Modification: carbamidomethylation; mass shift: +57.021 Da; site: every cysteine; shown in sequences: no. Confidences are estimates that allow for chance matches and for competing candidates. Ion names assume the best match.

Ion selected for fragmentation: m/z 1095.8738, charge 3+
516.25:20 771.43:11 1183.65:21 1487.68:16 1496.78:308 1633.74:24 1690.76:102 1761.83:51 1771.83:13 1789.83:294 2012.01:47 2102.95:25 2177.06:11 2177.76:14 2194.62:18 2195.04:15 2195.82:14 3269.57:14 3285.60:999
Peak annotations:
m/z 3285.60: precursor
m/z 1496.78: y13
m/z 1789.83: b15
m/z 1690.76: b14
m/z 1761.83: a15
m/z 2012.01: y18
m/z 2102.95: b18
m/z 1633.74: b13
m/z 1183.65: y10
m/z 516.25: internal-PDFGV
m/z 1771.83: b15-H2O
Match: TISHFHYTTWPDFGVPESPASFLNFLFK (0.60); alternatively other (0.40)
Observed mass: 3284.600 Da

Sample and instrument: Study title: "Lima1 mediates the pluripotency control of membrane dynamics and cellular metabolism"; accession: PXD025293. Sampled organism(s): Mus musculus. The enzyme used for digestion was trypsin. Data were collected on timsTOF Pro. Fragments with a clear isotope pattern were recalculated as singly charged ions.